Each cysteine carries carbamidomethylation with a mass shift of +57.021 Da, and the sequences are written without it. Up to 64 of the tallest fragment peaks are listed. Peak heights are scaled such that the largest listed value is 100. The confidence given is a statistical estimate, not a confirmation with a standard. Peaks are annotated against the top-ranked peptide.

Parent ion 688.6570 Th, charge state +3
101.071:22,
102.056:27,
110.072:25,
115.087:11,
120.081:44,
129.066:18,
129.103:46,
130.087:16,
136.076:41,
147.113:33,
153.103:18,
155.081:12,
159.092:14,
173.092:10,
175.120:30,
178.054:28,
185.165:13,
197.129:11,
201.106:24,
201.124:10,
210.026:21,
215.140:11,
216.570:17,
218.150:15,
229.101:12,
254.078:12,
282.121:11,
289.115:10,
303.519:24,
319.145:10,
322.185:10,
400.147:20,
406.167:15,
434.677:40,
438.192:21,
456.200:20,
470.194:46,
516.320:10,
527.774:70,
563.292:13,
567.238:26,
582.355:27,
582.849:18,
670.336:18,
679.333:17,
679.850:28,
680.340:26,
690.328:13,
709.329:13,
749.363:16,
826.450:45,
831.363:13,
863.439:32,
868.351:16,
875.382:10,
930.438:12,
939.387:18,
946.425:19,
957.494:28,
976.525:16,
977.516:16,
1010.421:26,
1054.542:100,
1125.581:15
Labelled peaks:
y1 +K 147.113
y2 +A 218.150
y7 826.450
y8 +M 957.494
y9 +P 1054.542
y9²⁺ 527.774
y10 +A 1125.581
y10²⁺ 563.292
y14²⁺ 749.363
b3 +SGH 282.121
b6 +PGM 567.238
b8²⁺ +PM(+15.99) 406.167
b9 +G 868.351
b9²⁺ 434.677
b10 +A 939.387
b10²⁺ 470.194
b11 +A 1010.421
y1-H2O 129.103
y1-NH3 130.087
y2-NH3 201.124
b10-CH4SO 875.382
b11-CH4SO 946.425
int. GA 129.066
int. PG 155.081
int. MP-CO 201.106
int. MP 229.101
int. PMGYQL 690.328
Imm-Q 101.071
Imm-H 110.072
Imm-F 120.081
Imm-Y 136.076
Putative peptide: SGHPGMPM(+15.99)GAAPMGYQLFAK
Probability: 99%
Modifications: oxidation on M8
Calculated monoisotopic mass: 2062.9427 Da
Error: +3.1 ppm
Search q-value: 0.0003

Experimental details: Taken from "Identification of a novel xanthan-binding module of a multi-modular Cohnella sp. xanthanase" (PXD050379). The sample is from Cohnella sp. Recorded for this sample: strain: 56 VKM B-36720; genome: JAZDQE000000000; material: culture supernatant (secretome); extract: in-gel tryptic digest. Proteins were digested with trypsin. For these measurements the instrument was Q Exactive HF and fragmentation was done by HCD.